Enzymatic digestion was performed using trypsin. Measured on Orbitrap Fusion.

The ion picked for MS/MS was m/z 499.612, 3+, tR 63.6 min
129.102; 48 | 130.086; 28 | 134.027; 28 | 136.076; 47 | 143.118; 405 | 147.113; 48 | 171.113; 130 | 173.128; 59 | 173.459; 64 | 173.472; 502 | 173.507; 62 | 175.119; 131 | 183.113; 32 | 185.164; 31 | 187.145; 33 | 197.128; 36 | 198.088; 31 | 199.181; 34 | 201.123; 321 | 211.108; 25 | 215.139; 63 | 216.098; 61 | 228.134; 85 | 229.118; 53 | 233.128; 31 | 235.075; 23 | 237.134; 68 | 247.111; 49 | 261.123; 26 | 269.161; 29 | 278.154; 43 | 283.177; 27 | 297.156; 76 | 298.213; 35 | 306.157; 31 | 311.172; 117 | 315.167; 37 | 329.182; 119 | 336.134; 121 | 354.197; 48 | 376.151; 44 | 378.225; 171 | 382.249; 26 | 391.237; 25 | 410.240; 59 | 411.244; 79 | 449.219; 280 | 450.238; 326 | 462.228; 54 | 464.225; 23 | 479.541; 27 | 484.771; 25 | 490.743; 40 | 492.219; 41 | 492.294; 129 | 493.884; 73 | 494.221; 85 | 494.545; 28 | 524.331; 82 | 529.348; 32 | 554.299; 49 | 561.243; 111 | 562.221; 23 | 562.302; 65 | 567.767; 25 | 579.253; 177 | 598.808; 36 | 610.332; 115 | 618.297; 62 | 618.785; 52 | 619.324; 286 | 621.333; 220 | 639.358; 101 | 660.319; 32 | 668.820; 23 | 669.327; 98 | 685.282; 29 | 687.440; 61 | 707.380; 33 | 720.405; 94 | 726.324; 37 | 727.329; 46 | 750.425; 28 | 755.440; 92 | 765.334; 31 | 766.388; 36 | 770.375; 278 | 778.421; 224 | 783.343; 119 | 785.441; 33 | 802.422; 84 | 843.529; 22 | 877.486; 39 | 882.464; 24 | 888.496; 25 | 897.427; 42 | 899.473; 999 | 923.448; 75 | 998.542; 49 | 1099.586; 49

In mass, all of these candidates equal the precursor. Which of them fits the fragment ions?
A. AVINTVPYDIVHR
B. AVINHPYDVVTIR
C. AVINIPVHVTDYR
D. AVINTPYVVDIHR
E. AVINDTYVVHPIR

AVINTVPYDIVHR, listed as A. Matched b and y ion counts: 10 for A, 3 for B, 3 for C, 5 for D and 3 for E.

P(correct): 99%
Matched peaks:
m/z 899.473: y7
m/z 143.118: a2
m/z 450.238: y7²⁺
m/z 175.119: y1
m/z 171.113: b2
m/z 329.182: internal INT
m/z 311.172: y5-H2O²⁺
m/z 639.358: y5
m/z 802.422: y6
m/z 524.331: y4
m/z 411.244: y3
m/z 297.156: internal NTV-H2O
m/z 1099.586: y9
m/z 998.542: y8
m/z 136.076: imm. Y
m/z 376.151: internal PYD
m/z 315.167: internal NTV
m/z 598.808: y10-NH3²⁺